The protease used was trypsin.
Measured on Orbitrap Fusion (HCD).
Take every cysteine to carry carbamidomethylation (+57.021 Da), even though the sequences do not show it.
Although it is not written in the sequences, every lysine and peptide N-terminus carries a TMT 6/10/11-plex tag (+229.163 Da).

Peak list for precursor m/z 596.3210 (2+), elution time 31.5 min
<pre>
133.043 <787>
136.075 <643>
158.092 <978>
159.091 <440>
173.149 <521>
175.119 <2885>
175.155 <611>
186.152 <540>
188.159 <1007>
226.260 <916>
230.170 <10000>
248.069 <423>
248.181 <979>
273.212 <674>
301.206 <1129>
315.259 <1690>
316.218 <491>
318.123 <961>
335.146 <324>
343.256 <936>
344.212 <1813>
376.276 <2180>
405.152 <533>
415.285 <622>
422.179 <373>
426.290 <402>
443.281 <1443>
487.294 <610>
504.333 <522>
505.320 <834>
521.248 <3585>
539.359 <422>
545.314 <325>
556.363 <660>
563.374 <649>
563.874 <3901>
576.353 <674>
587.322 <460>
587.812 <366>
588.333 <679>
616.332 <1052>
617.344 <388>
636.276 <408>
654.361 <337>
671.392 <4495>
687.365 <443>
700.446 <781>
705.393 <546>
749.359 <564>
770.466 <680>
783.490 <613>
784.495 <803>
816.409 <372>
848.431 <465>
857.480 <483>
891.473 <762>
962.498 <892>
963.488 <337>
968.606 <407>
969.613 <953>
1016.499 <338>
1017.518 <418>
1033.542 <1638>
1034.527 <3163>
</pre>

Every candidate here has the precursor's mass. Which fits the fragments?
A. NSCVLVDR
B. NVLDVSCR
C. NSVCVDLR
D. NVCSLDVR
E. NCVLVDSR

Selected: B, NVLDVSCR. How many b and y ions match? 4 for A, 14 for B, 4 for C, 6 for D and 4 for E.

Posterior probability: 0.99
Fragment ions:
| m/z | ion |
|---|---|
| 133.043 | C(cam) immonium |
| 158.092 | y1-NH3 |
| 175.119 | y1 |
| 230.170 | whole tag |
| 316.218 | a1 |
| 318.123 | y2-NH3 |
| 335.146 | y2 |
| 344.212 | b1 |
| 405.152 | y3-NH3 |
| 415.285 | a2 |
| 422.179 | y3 |
| 443.281 | b2 |
| 521.248 | y4 |
| 556.363 | b3 |
| 587.322 | parent-H2O++ |
| 587.812 | parent-NH3++ |
| 636.276 | y5 |
| 654.361 | b4-NH3 |
| 671.392 | b4 |
| 749.359 | y6 |
| 770.466 | b5 |
| 848.431 | y7 |
| 857.480 | b6 |
| 1017.518 | b7 |